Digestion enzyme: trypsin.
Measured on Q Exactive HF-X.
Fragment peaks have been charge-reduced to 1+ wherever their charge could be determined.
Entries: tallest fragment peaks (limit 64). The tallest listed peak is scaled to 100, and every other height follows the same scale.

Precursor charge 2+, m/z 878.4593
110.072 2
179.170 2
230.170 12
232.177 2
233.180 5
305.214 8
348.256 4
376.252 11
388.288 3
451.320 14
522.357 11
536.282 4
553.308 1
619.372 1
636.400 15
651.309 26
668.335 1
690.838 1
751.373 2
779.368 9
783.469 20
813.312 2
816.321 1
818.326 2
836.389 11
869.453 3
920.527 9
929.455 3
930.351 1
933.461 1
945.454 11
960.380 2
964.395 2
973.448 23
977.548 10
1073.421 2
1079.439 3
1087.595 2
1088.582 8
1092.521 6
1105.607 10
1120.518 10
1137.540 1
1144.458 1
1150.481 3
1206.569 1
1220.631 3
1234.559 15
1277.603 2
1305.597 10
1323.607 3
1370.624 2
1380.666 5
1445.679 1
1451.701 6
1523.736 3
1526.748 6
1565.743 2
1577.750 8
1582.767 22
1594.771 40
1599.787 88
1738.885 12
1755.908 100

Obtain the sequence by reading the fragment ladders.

For the precursor at m/z 878.4593 in charge state 2+, the neutral mass is 1754.904 Da.

y ions in order from the C-terminus, measured from water plus a proton (19.018):
y1 451.320: +432.302 = K(+304.21)
y2 522.357: +71.037 = A
y3 636.400: +114.043 = N
y4 783.469: +147.069 = F
y5 920.527: +137.058 = H
y6 977.548: +57.021 = G
y7 1105.607: +128.059 = Q
y8 1220.631: +115.024 = D
y9 1380.666: +160.035 = C(+57.02)
From the last y ion to the whole peptide (MH+): 375.25 = A with the terminal +304.21

b series, N-terminal end first, starting from the mass of a proton (1.007):
b1 376.252: +375.245 = A with the terminal +304.21
b2 536.282: +160.030 = C(+57.02)
b3 651.309: +115.027 = D
b4 779.368: +128.059 = Q
b5 836.389: +57.021 = G
b6 973.448: +137.059 = H
b7 1120.518: +147.070 = F
b8 1234.559: +114.041 = N
b9 1305.597: +71.038 = A
Going from the last b ion to the whole peptide (MH+ minus water): 432.30 = K(+304.21)

The assignment is [+304.2071]-AC[+57.0215]DQGHFNAK[+304.2071], and calculation gives its mass as 1754.902 Da.

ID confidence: very strong
Peak annotations:
p 1755.908
b3 651.309
b6 973.448
y4 783.469
y3 636.400
b8 1234.559
y1 451.320
y2 522.357
a6 945.454
b5 836.389
b1 376.252
y7 1105.607
b9 1305.597
b7 1120.518
y6 977.548
y5 920.527
b4 779.368
y7-NH3 1088.582
whole tag 305.214
a7 1092.521
y9 1380.666
a1 348.256
b2 536.282
p-H2O++ 869.453
y8 1220.631
a4 751.373
a9 1277.603
immonium H 110.072
y3-NH3 619.372
a8 1206.569
y9++ 690.838
y7++ 553.308